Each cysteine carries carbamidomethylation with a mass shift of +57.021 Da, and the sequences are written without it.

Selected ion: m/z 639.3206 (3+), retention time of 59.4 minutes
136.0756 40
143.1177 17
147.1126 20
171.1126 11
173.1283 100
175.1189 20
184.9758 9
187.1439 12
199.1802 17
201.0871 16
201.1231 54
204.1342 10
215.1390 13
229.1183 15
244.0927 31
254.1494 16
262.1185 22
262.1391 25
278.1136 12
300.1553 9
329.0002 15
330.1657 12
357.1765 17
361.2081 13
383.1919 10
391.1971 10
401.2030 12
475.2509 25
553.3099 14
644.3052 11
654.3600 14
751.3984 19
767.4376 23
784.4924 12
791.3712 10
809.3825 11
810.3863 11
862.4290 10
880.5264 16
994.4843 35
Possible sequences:
1) TVEAFNFIDQLYNVDK (confidence 99%)
PTMs: none
Calculated monoisotopic mass: 1914.9363 Da
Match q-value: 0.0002
Protein match: ABC transporter, solute-binding protein (RIL182_01477, C7GF55)
Protein positions: 308-323
Taxon: Roseburia intestinalis
Observed mass: 1914.940 Da
Assignments:
136.0756 40 imm Y
143.1177 17 none
147.1126 20 y(1)
171.1126 11 none
173.1283 100 a(2)
175.1189 20 none
184.9758 9 none
187.1439 12 none
199.1802 17 none
201.0871 16 EA internal
201.1231 54 b(2)
204.1342 10 none
215.1390 13 none
229.1183 15 VE internal
244.0927 31 DQ internal
254.1494 16 none
262.1185 22 FN internal
262.1391 25 y(2)
278.1136 12 YN internal
300.1553 9 VEA internal
329.0002 15 none
330.1657 12 b(3)
357.1765 17 IDQ internal
361.2081 13 y(3)
383.1919 10 b(4)-H2O
391.1971 10 LYN internal
401.2030 12 b(4)
475.2509 25 y(4)
553.3099 14 none
644.3052 11 b(6)-H2O
654.3600 14 none
751.3984 19 y(6)
767.4376 23 none
784.4924 12 none
791.3712 10 b(7)-H2O
809.3825 11 b(7)
810.3863 11 b(7) isotope
862.4290 10 y(7)-NH3
880.5264 16 none
994.4843 35 y(8)

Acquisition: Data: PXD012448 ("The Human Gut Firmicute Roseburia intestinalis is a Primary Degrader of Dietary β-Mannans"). Derived from Roseburia intestinalis L1-82. Recorded for this sample: strain: L1-82; genome: PRJNA30005; medium: YCFA with 0.5% glucose; time: mid-exponential phase. The protease used was trypsin. The spectra come from Q Exactive, and fragmentation was by HCD.